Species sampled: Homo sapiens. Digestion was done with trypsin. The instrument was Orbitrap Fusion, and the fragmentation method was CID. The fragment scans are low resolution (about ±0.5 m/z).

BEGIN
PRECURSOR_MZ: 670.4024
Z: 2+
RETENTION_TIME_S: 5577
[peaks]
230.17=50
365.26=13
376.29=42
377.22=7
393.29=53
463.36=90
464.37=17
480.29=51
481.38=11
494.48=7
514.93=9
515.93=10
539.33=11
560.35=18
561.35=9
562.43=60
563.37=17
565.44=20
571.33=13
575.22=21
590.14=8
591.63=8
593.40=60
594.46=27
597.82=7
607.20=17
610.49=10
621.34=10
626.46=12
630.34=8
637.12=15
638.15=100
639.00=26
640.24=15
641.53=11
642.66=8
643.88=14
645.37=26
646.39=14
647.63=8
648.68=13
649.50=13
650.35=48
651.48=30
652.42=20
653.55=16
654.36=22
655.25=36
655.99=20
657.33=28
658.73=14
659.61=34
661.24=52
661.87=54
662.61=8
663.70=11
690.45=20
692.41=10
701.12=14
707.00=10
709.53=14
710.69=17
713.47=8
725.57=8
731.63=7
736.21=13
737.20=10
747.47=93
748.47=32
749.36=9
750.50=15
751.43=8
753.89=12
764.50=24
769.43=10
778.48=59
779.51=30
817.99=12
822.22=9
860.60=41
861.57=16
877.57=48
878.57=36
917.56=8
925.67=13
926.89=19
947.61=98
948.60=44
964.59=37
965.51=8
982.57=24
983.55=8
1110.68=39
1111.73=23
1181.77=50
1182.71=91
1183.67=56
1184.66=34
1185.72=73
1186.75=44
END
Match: (tmt)-YSLGQVSK(tmt) - 99%
Elemental formula: C55[13C]8H104N12[15N]2O17
Calculated monoisotopic mass: 1338.7913 Da
Precursor mass error: -0.8 ppm
Explained intensity: 43%
Bond coverage: 7 of 7
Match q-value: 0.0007
From protein: Ventricular zone-expressed PH domain-containing protein homolog 1 (VEPH1, Q14D04)
Organism: Homo sapiens
Peak labels: 376.29 y1, 463.36 y2, 562.43 y3, 690.45 y4, 747.47 y5, 860.60 y6, 947.61 y7, 393.29 b1, 480.29 b2, 593.40 b3, 650.35 b4, 778.48 b5, 877.57 b6, 964.59 b7, 365.26 a1, 565.44 a3, 750.50 a5, 661.24 precursor-H2O^2, 377.22 y1 13C, 464.37 y2 13C, 481.38 b2 13C, 563.37 y3 13C, 594.46 b3 13C, 748.47 y5 13C, 779.51 b5 13C, 861.57 y6 13C, 948.60 y7 13C, 965.51 b7 13C